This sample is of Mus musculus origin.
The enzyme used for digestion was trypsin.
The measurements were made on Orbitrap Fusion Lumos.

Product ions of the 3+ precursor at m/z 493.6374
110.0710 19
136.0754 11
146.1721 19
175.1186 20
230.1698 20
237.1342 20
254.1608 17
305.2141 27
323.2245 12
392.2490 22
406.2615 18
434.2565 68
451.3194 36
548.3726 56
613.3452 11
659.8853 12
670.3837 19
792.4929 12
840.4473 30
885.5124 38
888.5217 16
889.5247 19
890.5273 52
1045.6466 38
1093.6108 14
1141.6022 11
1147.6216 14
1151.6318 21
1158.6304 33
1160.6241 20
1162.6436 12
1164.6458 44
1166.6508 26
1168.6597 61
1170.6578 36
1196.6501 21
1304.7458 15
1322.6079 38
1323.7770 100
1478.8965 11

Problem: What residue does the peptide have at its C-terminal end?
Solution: Residue: lysine (K).

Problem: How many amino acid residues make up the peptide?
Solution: 7 amino acid residues.

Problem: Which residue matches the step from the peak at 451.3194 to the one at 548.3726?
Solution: Here the gap is 97.0532, a match for proline (P) with its residue mass of 97.0528.

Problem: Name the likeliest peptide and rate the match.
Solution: {"(+304.21)-EPRPFPK(+304.21)": "95%"}

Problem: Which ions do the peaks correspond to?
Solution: y1+ = 451.3194 | y2+ = 548.3726 | y4+ = 792.4929 | y6+ = 1045.6466 | b1+ = 434.2565 | b3-NH3+ = 670.3837 | a1+ = 406.2615 | parent+ = 1478.8965 | whole tag = 305.2141

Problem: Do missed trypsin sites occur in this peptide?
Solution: Missed cleavages: none.

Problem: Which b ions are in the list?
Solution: b1.

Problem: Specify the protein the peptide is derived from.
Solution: Thymidylate synthase (Tyms, P07607), residues 266 to 272.